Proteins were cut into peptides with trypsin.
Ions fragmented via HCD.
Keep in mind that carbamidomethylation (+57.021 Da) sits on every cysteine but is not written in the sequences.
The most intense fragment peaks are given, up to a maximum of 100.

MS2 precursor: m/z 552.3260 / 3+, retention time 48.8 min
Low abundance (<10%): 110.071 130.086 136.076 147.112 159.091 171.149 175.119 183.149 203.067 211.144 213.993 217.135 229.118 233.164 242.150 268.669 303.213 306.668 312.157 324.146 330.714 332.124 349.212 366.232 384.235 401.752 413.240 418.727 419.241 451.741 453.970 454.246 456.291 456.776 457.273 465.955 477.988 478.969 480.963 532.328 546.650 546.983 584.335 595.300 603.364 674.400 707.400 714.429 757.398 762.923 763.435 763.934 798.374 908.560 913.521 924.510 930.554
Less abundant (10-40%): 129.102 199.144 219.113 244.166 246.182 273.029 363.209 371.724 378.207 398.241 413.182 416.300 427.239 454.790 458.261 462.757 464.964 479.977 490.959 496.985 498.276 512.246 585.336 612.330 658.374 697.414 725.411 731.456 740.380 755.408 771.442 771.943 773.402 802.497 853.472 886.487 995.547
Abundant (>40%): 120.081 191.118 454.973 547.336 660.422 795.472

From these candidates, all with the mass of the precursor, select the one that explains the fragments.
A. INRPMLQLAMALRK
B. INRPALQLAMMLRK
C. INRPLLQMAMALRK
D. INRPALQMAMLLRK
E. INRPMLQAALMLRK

Result: E, INRPMLQAALMLRK.

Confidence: 99%
Fragment matches: y1 at 147.112, y2 at 303.213, y3 at 416.300, y4 at 547.336, y5 at 660.422, y5^2+ at 330.714, y6 at 731.456, y6^2+ at 366.232, y7 at 802.497, y7^2+ at 401.752, y8 at 930.554, y12^2+ at 714.429, y13^2+ at 771.442, b3 at 384.235, b5 at 612.330, b5^2+ at 306.668, b6 at 725.411, b6^2+ at 363.209, b7 at 853.472, b7^2+ at 427.239, b8 at 924.510, b8^2+ at 462.757, b9 at 995.547, b9^2+ at 498.276, y1-H2O at 129.102, y1-NH3 at 130.086, y8-NH3 at 913.521, y8-NH3^2+ at 457.273, y13-NH3^2+ at 762.923, b5-NH3 at 595.300, b6-H2O at 707.400, b7-NH3^2+ at 418.727, b8-NH3^2+ at 454.246, a5 at 584.335, a6 at 697.414, precursor-NH3^3+ at 546.650, precursor-NH3^3+ 13C at 546.983, y13^2+ 13C at 771.943